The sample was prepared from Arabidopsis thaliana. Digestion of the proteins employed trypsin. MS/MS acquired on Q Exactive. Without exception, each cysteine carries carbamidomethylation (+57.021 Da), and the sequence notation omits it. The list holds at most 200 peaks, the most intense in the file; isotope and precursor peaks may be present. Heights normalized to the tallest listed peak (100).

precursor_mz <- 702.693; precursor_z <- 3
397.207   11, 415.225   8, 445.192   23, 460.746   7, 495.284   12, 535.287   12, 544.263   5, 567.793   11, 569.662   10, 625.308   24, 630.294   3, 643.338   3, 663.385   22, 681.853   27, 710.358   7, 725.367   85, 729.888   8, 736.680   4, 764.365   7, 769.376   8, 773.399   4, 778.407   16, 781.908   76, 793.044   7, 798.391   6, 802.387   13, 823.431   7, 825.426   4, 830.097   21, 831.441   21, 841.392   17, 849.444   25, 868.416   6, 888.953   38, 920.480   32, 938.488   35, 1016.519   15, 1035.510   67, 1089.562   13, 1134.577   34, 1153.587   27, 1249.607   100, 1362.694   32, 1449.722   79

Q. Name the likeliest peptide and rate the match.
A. TEVDVISIDVDAADKSSSVR [almost certain, 99%]

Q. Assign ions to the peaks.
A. {"1249.607": "y12", "725.367": "y14++", "1449.722": "y14", "781.908": "y15++", "1035.510": "y10", "888.953": "y17++", "938.488": "y18++", "1134.577": "y11", "920.480": "y9", "1362.694": "y13", "681.853": "y13++", "849.444": "y8", "625.308": "y12++", "445.192": "b4", "663.385": "y6", "831.441": "y16++", "778.407": "y7", "535.287": "y5", "567.793": "y11++", "460.746": "y9++", "544.263": "b5", "773.399": "y15-NH3++"}

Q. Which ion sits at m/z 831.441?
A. m/z 831.441, ion y16++, the last 16 residues (VISIDVDAADKSSSVR), charge 2+.

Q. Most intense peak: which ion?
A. You are looking at y12 at m/z 1249.607, which corresponds to the last 12 residues (DVDAADKSSSVR), charge 1+.